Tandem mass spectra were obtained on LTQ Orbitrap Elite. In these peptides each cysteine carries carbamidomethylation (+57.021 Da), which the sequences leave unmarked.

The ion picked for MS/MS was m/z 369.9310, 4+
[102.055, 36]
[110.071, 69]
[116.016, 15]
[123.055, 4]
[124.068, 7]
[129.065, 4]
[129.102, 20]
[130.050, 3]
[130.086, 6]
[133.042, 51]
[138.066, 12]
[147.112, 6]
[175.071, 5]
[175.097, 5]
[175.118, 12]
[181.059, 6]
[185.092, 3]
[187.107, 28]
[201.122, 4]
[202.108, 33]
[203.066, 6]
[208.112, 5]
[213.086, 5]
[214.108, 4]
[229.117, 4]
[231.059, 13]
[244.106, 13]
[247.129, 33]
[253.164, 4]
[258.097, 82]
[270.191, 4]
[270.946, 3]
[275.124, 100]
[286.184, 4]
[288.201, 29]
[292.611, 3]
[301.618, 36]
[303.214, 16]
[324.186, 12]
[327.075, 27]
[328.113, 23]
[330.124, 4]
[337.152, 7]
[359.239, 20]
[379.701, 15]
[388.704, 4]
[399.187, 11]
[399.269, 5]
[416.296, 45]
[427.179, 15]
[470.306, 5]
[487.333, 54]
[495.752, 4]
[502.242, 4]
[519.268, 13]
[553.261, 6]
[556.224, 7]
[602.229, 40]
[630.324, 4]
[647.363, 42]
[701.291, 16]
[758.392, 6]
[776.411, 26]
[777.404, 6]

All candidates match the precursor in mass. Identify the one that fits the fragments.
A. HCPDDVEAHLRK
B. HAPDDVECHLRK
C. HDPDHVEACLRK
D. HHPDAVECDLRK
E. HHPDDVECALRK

E
Matched b and y ions per candidate: 3 for A, 3 for B, 10 for C, 8 for D and 16 for E.

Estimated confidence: 99%
Matched peaks: b2 = 275.124, immonium H = 110.071, y4 = 487.333, immonium C(cam) = 133.042, y3 = 416.296, y5 = 647.363, b5 = 602.229, b5(2+) = 301.618, immonium E = 102.055, a2 = 247.129, y6 = 776.411, internal PDD = 328.113, y1-H2O = 129.102, b6 = 701.291, y2 = 303.214, y6-H2O(2+) = 379.701, internal PDDV = 427.179, internal DD = 231.059, b4(2+) = 244.106, y5(2+) = 324.186, b2(2+) = 138.066, internal PDDVE = 556.224, y6 iso1 = 777.404, y1 = 147.112, y9(2+) = 553.261, y6-H2O = 758.392, internal DD-CO = 203.066, y1-NH3 = 130.086, internal PD = 213.086, y4-NH3 = 470.306, y3-NH3 = 399.269, y2-NH3 = 286.184, y6(2+) = 388.704, internal VE = 229.117, internal LR = 270.191, internal VE-CO = 201.122, internal DDV = 330.124, y8(2+) = 495.752, b5-H2O(2+) = 292.611, internal PD-CO = 185.092